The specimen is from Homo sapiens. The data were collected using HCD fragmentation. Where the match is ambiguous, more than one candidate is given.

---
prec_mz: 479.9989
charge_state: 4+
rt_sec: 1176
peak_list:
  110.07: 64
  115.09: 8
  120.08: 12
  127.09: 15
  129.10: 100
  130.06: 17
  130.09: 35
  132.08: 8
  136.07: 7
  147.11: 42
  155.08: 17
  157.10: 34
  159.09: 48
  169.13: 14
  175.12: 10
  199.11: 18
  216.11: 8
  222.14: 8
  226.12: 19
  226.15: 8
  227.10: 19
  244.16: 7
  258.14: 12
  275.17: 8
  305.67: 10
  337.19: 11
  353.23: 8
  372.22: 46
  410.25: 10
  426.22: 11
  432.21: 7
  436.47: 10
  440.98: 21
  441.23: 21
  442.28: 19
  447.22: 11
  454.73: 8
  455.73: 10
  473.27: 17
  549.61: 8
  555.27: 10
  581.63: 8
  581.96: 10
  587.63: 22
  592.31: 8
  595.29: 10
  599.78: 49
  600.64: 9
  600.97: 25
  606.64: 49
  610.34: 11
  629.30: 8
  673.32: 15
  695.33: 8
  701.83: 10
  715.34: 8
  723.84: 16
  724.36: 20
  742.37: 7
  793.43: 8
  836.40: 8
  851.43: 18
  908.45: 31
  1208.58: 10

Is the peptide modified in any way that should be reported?
No modifications to list.

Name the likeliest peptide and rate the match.
VGPVRPTGQDWNHTPQK (near certain, 99%)

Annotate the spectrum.
110.07 imm. H | 127.09 internal GP-CO | 129.10 a2 | 130.09 y1-NH3 | 147.11 y1 | 155.08 internal GP | 157.10 b2 | 159.09 imm. W | 199.11 internal PT | 226.12 internal PQ | 226.15 a3 | 258.14 y2-NH3 | 275.17 y2 | 305.67 y5^2+ | 353.23 internal PVR | 372.22 y3 | 410.25 internal GPVR | 440.98 y15^4+ | 441.23 y15^4+ M+1 | 447.22 y7-NH3^2+ | 455.73 y7^2+ | 473.27 y4 | 555.27 y14^3+ | 587.63 y15^3+ | 592.31 y5-H2O | 606.64 y16^3+ | 610.34 y5 | 724.36 y6